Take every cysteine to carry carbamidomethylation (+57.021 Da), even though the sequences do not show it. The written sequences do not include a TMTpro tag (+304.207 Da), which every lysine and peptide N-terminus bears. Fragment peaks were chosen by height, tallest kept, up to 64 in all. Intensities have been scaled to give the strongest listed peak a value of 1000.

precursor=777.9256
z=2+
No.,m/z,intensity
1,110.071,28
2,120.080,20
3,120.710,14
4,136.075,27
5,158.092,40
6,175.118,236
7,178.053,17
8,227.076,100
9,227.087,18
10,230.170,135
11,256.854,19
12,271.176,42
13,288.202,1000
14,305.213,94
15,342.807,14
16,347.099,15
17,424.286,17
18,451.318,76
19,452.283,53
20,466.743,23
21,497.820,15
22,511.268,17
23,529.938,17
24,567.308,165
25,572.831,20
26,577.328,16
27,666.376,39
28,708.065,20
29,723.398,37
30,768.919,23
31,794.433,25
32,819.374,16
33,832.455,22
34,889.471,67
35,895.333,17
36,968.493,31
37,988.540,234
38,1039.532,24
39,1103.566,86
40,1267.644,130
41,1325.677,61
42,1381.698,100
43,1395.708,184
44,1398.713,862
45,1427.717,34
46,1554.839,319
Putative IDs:
  FDVGASSALDLR | very strong
Formula: C62[13C]7H112N16[15N]2O22 | Calculated monoisotopic mass: 1553.8374 Da | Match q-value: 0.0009
What each peak is: immonium F at 120.08, y1-NH3 at 158.09, y1 at 175.12, y2-NH3 at 271.18, y2 at 288.20, cleaved tag at 305.21, a1 at 424.29, b1 at 452.28, b2 at 567.31, b3 at 666.38, b4 at 723.40, p-H2O²⁺ at 768.92, b5 at 794.43, y8 at 832.46, y9 at 889.47, b7 at 968.49, y10 at 988.54, b8 at 1039.53, y11 at 1103.57, b10 at 1267.64, p at 1554.84

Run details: The digesting enzyme was trypsin. Measured on Orbitrap Exploris 480. These are deconvoluted peaks, so an ion of higher charge, the precursor included, can appear at its 1+ m/z.